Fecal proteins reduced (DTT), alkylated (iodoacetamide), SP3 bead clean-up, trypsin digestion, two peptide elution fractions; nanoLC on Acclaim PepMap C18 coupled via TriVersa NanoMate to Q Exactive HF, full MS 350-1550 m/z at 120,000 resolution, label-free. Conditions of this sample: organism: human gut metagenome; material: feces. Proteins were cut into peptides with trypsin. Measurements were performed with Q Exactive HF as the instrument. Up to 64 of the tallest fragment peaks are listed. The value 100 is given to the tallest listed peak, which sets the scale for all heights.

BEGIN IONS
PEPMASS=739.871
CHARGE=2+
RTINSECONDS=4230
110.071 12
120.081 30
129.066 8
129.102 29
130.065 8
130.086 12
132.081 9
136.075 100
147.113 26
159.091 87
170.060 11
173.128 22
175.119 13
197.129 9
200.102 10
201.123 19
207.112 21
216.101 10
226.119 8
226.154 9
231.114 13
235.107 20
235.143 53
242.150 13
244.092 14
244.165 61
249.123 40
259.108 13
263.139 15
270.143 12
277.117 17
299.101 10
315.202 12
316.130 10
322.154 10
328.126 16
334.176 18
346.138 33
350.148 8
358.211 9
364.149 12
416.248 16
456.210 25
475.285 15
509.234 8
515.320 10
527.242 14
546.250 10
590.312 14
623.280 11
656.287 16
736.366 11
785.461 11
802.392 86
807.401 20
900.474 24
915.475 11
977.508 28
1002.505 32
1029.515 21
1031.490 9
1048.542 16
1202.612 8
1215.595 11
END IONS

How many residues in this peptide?
The peptide is 13 residues long.

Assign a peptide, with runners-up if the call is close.
EFSISIPDDKAEK
How sure: 99%
Other contenders: none in contention

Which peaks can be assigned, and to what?
120.081 [F immonium]; 129.102 [y1-H2O]; 130.086 [y1-NH3]; 147.113 [y1]; 249.123 [a2]; 259.108 [b2-H2O]; 277.117 [b2]; 346.138 [b3-H2O]; 364.149 [b3]; 456.210 [PDDK internal]; 475.285 [y4]; 527.242 [PDDKA internal]; 546.250 [b5-H2O]; 590.312 [y5]; 656.287 [PDDKAE internal]; 802.392 [y7]; 915.475 [y8]; 1002.505 [y9]; 1202.612 [y11]

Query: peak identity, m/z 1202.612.
Assignment for m/z 1202.612: y11, i.e. the last 11 residues (SISIPDDKAEK), charge 1+.

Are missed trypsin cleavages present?
The count is 1, after K10.

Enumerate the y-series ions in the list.
y1, y4, y5, y7, y8, y9 and y11.